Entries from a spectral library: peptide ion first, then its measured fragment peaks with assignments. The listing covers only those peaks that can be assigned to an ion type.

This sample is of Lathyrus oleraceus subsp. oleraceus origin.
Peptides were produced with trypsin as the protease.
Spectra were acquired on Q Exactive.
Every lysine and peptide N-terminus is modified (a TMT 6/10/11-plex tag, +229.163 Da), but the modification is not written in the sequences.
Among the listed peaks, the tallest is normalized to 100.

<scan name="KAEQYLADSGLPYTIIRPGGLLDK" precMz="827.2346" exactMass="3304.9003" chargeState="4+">
<mz>136.076 230.170 362.171 376.275 587.428 759.513 787.508 887.571 915.567 928.566 1050.634 1078.632 1163.721 1191.711 1262.754 1377.779 1411.884 1464.809 1503.816 1521.829 1574.951 1634.913 1672.005 1929.138 2044.161 2115.198</mz>
<RelativeIntensity>12 54 8 50 9 15 46 46 89 22 62 100 15 51 23 53 17 15 19 39 15 10 93 20 12 19</RelativeIntensity>
<label>"imm(Y)" "cleaved tag" "int. PYT" "y1" "b1" "a3" "b3" "a4" "b4" "y7" "a5" "b5" "a6" "b6" "b7" "b8" "y11" "b9" "b10-H2O" "b10" "y12" "b11" "y13" "y16" "y17" "y18"</label>
</scan>
Conf.: 0.99

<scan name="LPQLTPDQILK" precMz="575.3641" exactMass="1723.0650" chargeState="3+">
<mz>230.170 315.259 343.254 376.275 489.360 540.370 568.366 653.455 681.449</mz>
<RelativeIntensity>100 24 68 52 55 11 46 11 17</RelativeIntensity>
<label>"cleaved tag" "a1" "b1" "y1" "y2" "a3" "b3" "a4" "b4"</label>
</scan>
Conf.: 0.99

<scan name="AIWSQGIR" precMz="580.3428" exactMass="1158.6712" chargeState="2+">
<mz>112.087 158.092 175.119 216.098 230.170 271.177 273.120 273.212 301.207 328.198 345.224 386.296 414.291 456.257 560.315 600.371 669.394 687.401 729.368 746.393 787.465 815.461 859.479 872.483 1159.675</mz>
<RelativeIntensity>12 26 72 9 94 11 15 27 81 17 8 25 72 10 11 50 14 23 9 40 9 16 23 46 100</RelativeIntensity>
<label>"imm(R-NH3)" "y1-NH3" "y1" "int. SQ" "cleaved tag" "y2-NH3" "int. SQG" "a1" "b1" "y3-NH3" "y3" "a2" "b2" "y4-NH3" "y5" "b3" "b4-H2O" "b4" "y6-NH3" "y6" "a5" "b5" "y7" "b6" "precursor"</label>
</scan>
Conf.: 0.99